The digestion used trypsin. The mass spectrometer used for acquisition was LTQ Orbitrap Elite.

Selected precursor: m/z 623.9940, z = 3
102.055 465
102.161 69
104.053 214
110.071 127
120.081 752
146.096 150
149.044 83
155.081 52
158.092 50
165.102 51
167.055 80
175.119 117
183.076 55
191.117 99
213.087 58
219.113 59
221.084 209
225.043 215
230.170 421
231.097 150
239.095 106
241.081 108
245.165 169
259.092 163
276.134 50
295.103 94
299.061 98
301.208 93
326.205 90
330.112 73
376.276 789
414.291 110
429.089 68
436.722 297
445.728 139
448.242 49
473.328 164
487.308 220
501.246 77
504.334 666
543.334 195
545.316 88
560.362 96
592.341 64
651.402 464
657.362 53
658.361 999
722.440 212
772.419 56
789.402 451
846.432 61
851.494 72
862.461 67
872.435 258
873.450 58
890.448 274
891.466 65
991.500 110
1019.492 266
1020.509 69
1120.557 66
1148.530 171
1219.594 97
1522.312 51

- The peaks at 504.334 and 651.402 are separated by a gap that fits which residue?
  That is a gap of 147.068, so it matches phenylalanine (F) (residue mass 147.068).

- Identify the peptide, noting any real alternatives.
  [TMT6plex]-AIEDMTEEAFQK[TMT6plex] (confidence 0.99)

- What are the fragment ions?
  102.055 -> Imm-E, 104.053 -> Imm-M, 120.081 -> Imm-F, 191.117 -> internal AF-CO, 213.087 -> internal TE-H2O, 219.113 -> internal AF, 230.170 -> intact tag, 231.097 -> internal TE, 241.081 -> internal EE-H2O, 259.092 -> internal EE, 276.134 -> internal FQ, 301.208 -> b1, 326.205 -> y3(2+), 376.276 -> y1, 414.291 -> b2, 487.308 -> y2-NH3, 504.334 -> y2, 543.334 -> b3, 651.402 -> y3, 658.361 -> b4, 722.440 -> y4, 789.402 -> b5, 872.435 -> b6-H2O, 890.448 -> b6, 991.500 -> a7, 1019.492 -> b7, 1148.530 -> b8

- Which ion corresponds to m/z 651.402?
  It is y3 at m/z 651.402: the last 3 residues (FQK), charge 1+.

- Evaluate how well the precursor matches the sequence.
  The m/z calculates to 623.9938, so the error is +0.3 ppm.

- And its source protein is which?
  Insulin-degrading enzyme (Ide, P35559), residues 873 to 884.

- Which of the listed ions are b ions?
  b1, b2, b3, b4, b5, b6, b7 and b8.